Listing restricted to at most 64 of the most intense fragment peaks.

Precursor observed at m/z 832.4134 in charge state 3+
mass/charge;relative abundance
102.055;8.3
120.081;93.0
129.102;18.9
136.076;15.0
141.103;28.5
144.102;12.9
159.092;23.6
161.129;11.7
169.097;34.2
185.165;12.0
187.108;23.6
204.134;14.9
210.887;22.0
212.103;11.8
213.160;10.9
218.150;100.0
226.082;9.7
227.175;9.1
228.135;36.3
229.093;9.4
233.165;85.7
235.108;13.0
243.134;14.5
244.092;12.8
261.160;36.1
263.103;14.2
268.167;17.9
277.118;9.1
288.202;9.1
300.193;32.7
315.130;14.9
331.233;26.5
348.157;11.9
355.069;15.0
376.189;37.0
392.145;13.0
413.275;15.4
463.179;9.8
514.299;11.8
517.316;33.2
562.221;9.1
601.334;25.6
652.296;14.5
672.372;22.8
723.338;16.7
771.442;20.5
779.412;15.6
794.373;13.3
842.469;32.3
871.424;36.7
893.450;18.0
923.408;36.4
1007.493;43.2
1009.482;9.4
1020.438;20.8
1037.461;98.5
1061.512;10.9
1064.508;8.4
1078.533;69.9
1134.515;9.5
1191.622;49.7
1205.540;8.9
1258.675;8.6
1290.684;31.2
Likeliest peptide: no confident match
Observed mass: 2494.218 Da

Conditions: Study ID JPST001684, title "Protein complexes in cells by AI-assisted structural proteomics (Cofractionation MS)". This one is from Bacillus subtilis subsp. subtilis str. 168. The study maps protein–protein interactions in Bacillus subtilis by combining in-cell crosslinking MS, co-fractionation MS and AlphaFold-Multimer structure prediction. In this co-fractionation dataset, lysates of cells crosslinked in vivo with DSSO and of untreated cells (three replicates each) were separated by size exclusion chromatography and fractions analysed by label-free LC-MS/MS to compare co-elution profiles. Sample details: strain: 168. The digest was prepared with trypsin. MS used: Q Exactive.